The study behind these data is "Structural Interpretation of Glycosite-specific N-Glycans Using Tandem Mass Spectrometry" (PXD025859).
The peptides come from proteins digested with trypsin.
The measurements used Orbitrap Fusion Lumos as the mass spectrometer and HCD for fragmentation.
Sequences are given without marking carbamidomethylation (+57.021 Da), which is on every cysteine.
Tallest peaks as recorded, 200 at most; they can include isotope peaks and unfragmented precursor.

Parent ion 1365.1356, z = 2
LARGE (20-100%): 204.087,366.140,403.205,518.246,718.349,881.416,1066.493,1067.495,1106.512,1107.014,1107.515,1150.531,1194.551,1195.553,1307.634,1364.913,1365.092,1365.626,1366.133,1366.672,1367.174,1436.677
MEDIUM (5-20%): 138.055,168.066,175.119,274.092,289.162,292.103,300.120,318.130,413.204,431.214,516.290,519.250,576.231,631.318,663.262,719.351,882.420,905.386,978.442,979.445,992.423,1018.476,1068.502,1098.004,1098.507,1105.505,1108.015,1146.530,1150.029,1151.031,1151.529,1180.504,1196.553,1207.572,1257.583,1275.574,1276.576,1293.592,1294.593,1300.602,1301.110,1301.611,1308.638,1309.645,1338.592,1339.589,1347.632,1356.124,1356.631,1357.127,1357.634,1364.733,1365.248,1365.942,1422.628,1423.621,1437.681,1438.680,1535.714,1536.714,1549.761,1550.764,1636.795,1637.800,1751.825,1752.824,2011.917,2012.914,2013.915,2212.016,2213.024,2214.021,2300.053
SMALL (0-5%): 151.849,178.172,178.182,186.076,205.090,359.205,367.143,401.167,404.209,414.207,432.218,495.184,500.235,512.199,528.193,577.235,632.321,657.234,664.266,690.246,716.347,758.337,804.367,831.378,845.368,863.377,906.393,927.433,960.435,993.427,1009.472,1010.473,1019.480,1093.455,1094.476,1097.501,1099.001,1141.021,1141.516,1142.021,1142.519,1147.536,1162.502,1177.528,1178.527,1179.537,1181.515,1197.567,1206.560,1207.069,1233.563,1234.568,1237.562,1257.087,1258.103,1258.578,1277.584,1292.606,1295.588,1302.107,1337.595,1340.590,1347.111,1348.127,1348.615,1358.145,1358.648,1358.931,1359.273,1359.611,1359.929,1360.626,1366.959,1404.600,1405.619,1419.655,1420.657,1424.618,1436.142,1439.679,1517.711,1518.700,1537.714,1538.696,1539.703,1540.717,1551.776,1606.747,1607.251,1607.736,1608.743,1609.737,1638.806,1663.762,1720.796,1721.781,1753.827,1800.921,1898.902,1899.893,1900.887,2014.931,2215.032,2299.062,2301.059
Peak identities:
ion	m/z
y1	175.119
y2	289.162
y3	403.205
y4	516.290
y5	631.318
y6	718.349
y7	881.416
y8	1009.472
y9	1066.493
y10	1194.551
y11	1307.634
y12	1436.677
y13	1549.761
y14	1636.795
y15	1751.825
y16	1898.902
y19	2212.016
y19(2+)	1106.512
y20	2299.062
y20(2+)	1150.029
y22(2+)	1257.087
y23(2+)	1300.602
b3	318.130
b4	431.214
b5	518.246
b7	716.347
b8	831.378
b9	978.442
b11	1180.504
b12	1293.592
b13	1422.628
b14	1535.714
b15	1663.762
b16	1720.796
b18	2011.917
y10-NH3	1177.528
y12-NH3	1419.655
y19-H2O(2+)	1097.501
y19-NH3(2+)	1098.004
y20-H2O(2+)	1141.021
y20-NH3(2+)	1141.516
b3-H2O	300.120
b4-H2O	413.204
b5-H2O	500.235
b9-H2O	960.435
b11-H2O	1162.502
b12-H2O	1275.574
b14-H2O	1517.711
parent-H2O(2+)	1356.124
parent-NH3(2+)	1356.631
SPTD internal	401.167
PTDFD internal	576.231
PTDFDS internal	663.262
y3 iso1	404.209
b4-H2O iso1	414.207
b4 iso1	432.218
b5 iso1	519.250
PTDFD internal iso1	577.235
y5 iso1	632.321
PTDFDS internal iso1	664.266
y6 iso1	719.351
y7 iso1	882.420
b9 iso1	979.445
y8 iso1	1010.473
y9 iso1	1067.495
y9 iso2	1068.502
y19-NH3(2+) iso1	1098.507
y19-NH3(2+) iso2	1099.001
y19(2+) iso1	1107.014
y19(2+) iso2	1107.515
y19(2+) iso3	1108.015
y20-NH3(2+) iso1	1142.021
y20-NH3(2+) iso2	1142.519
y20(2+) iso1	1150.531
y20(2+) iso2	1151.031
y20(2+) iso3	1151.529
y10-NH3 iso1	1178.527
y10-NH3 iso2	1179.537
b11 iso1	1181.515
y10 iso1	1195.553
y10 iso2	1196.553
y10 iso3	1197.567
y22(2+) iso1	1257.583
b12-H2O iso1	1276.576
b12-H2O iso2	1277.584
b12 iso1	1294.593
b12 iso2	1295.588
y23(2+) iso1	1301.110
y23(2+) iso2	1301.611
y23(2+) iso3	1302.107
y11 iso1	1308.638
y11 iso2	1309.645
parent-NH3(2+) iso1	1357.127
parent-NH3(2+) iso2	1357.634
parent-NH3(2+) iso3	1358.145
y12-NH3 iso1	1420.657
b13 iso1	1423.621
b13 iso2	1424.618
y12 iso1	1437.681
y12 iso2	1438.680
y12 iso3	1439.679
b14 iso1	1536.714
y13 iso1	1550.764
y13 iso2	1551.776
y14 iso1	1637.800
y14 iso2	1638.806
y15 iso1	1752.824
y15 iso2	1753.827
y16 iso1	1899.893
y16 iso2	1900.887
b18 iso1	2012.914
b18 iso2	2013.915
b18 iso3	2014.931
y19 iso1	2213.024
y19 iso2	2214.021
y19 iso3	2215.032
y20 iso1	2300.053
y20 iso2	2301.059
Candidate peptides: {"(ac)-SSTLSPTDFDSLEIQGQYSDINNR": "very high"}
Modifications: acetylation on the N-terminus
Chemical formula: C115H177N31O46
Theoretical neutral mass: 2728.2464 Da
Precursor error: +3.8 ppm
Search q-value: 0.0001
Stretches of unproven order: P6-T7
Probable second peptide in the scan: MYTDIQEPMLNAAQEQFGGNPFATVGSSSTSGEGTQPSR/3 at m/z 1364.29, with y3 359.205, y10 1019.480, y14 1337.595, y16 1537.714, y17 1608.743